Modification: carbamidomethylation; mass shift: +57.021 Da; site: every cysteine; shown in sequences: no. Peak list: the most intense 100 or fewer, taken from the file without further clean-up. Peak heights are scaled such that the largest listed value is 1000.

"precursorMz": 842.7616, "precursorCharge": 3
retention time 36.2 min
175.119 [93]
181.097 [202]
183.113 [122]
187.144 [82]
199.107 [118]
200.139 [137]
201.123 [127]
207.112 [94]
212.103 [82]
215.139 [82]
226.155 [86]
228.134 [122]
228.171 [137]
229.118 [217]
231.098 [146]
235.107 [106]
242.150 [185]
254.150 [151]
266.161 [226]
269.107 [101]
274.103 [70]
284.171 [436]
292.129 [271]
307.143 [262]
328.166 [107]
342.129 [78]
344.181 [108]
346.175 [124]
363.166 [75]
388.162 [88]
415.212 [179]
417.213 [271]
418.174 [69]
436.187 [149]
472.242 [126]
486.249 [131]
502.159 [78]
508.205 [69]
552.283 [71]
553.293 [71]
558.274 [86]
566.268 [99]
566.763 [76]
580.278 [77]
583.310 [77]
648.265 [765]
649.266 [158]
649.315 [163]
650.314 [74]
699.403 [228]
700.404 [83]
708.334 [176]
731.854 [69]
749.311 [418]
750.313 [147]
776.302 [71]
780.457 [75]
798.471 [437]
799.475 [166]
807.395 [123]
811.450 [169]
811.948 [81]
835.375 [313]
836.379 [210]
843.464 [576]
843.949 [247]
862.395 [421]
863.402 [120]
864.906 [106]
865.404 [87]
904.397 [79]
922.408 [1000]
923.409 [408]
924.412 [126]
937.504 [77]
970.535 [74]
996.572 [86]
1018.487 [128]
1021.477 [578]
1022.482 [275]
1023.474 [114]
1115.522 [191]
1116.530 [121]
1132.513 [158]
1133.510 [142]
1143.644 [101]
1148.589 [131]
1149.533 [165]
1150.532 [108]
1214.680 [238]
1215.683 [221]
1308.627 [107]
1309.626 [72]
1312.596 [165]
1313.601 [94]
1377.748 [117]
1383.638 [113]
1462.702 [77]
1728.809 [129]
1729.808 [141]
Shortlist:
#1 VKTELQVPTFAYQVSGEYAMHK	0.99
PTMs: none | Formula: C115H176N28O34S | Monoisotopic mass: 2525.2624 Da | Share of listed intensity explained: 52% | Bond coverage: 14 of 21 | Organism: Aliivibrio salmonicida | Precursor neutral mass: 2525.263 Da
Fragment ions:
- 284.17: y2
- 415.21: y3
- 486.25: y4
- 649.32: y5
- 835.38: y7
- 922.41: y8
- 1021.48: y9
- 1149.53: y10
- 1312.60: y11
- 1383.64: y12
- 1728.81: y15
- 864.91: y15^2
- 228.17: b2
- 699.40: b6
- 798.47: b7
- 996.57: b9
- 1143.64: b10
- 1214.68: b11
- 1377.75: b12
- 266.16: y2-H2O
- 904.40: y8-H2O
- 1132.51: y10-NH3
- 566.27: y10-H2O^2
- 566.76: y10-NH3^2
- 780.46: b7-H2O
- 274.10: internal SGE
- 328.17: internal PTF-H2O
- 344.18: internal TEL
- 346.18: internal PTF
- 363.17: internal AYQ
- 417.21: internal PTFA
- 472.24: internal TELQ
- 580.28: internal PTFAY
- 708.33: internal PTFAYQ
- 650.31: y5 M+1
- 700.40: b6 M+1
- 799.48: b7 M+1
- 836.38: y7 M+1
- 865.40: y15^2 M+1
- 923.41: y8 M+1
- 924.41: y8 M+2
- 1022.48: y9 M+1
- 1133.51: y10-NH3 M+1
- 1150.53: y10 M+1
- 1215.68: b11 M+1
- 1313.60: y11 M+1
- 1729.81: y15 M+1

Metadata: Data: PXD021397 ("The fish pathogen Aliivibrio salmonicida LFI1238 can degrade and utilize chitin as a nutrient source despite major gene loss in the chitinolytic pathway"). The sample derives from Aliivibrio salmonicida LFI1238. Peptides were produced with trypsin as the protease. Mass spectrometer: Q Exactive. Fragmentation method: HCD.